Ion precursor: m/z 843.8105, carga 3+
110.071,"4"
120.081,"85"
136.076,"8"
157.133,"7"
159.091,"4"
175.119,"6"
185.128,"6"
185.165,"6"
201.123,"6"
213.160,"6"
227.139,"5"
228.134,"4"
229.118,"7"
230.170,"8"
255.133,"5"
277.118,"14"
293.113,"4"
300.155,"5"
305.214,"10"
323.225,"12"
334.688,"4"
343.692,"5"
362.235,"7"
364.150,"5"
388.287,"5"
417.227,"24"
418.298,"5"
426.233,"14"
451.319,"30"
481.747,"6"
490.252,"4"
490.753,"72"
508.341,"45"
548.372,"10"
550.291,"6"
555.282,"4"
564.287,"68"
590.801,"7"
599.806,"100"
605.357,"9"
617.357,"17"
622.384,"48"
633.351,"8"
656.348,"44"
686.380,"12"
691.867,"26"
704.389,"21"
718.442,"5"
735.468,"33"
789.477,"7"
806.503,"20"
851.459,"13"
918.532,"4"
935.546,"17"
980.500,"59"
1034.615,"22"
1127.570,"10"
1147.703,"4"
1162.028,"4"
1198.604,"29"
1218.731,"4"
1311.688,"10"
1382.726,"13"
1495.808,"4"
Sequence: (+304.21)-GPGTSFEFALAIVEALNGK(+304.21) (0.99)
Mods: a TMTpro tag on the N-terminus and a TMTpro tag on K19
Molecular formula: C104[13C]14H187N23[15N]4O33
Calculated mass: 2528.4136 Da
Precursor error: -1.5 ppm
Intensity explained: 56%
Bonds covered: 16 of 18
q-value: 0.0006
Species: Homo sapiens
Neutral mass: 2528.410 Da
Explained peaks: 120.081 imm. F, 157.133 internal-AL-CO, 185.128 internal-AL, 185.165 internal-IV-CO, 201.123 internal-VE-CO, 213.160 internal-IV, 228.134 internal-LN, 229.118 internal-VE, 277.118 internal-FE, 300.155 internal-VEA, 305.214 whole tag, 362.235 b1, 364.150 internal-SFE, 451.319 y1, 508.341 y2, 605.357 y3-NH3, 617.357 b4, 622.384 y3, 686.380 b5-H2O, 704.389 b5, 718.442 y4-NH3, 735.468 y4, 789.477 y5-NH3, 806.503 y5, 851.459 b6, 935.546 y6, 980.500 b7, 1034.615 y7, 1127.570 b8, 1147.703 y8, 1198.604 b9, 1218.731 y9, 1311.688 b10, 1382.726 b11, 1495.808 b12

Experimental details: This sample is of Homo sapiens origin. Enzymatic digestion was performed using trypsin. Precursors were fragmented using HCD; instrument: Orbitrap Exploris 480.